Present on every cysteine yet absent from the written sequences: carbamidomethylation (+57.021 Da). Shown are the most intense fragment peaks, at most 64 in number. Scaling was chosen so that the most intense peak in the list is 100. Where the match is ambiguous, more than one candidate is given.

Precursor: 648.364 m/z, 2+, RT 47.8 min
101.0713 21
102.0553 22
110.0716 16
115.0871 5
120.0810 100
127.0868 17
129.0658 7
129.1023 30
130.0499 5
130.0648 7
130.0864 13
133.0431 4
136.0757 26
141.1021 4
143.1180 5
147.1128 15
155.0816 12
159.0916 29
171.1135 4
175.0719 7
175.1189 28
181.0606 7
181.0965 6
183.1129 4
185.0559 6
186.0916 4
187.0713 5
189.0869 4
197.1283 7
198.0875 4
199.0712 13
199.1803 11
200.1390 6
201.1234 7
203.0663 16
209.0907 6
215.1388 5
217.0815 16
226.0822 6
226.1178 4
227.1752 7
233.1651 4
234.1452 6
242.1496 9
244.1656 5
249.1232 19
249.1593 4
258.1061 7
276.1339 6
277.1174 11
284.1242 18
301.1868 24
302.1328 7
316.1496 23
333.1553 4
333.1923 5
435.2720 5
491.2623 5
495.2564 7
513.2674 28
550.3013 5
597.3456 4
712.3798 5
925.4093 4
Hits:
  SDILIQIPN[Deamidated]GPK - 98%
Modifications: deamidation on N9 | Molecular formula: C58H98N14O19 | Theoretical neutral mass: 1294.7133 Da | Explained intensity: 25% | Backbone bonds with an ion: 6 of 11 | Observed mass: 1294.713 Da | Order not fixed by the main ion series: S1-D2, L4-I7, P8-N9
Peak assignments: imm. Q 101.0713; y1-H2O 129.1023; y1-NH3 130.0864; y1 147.1128; a2 175.0719; b2-H2O 185.0559; b2 203.0663; y2 244.1656; y3 301.1868; b3 316.1496; y5 513.2674

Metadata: The protease here was trypsin. Fragmented by HCD.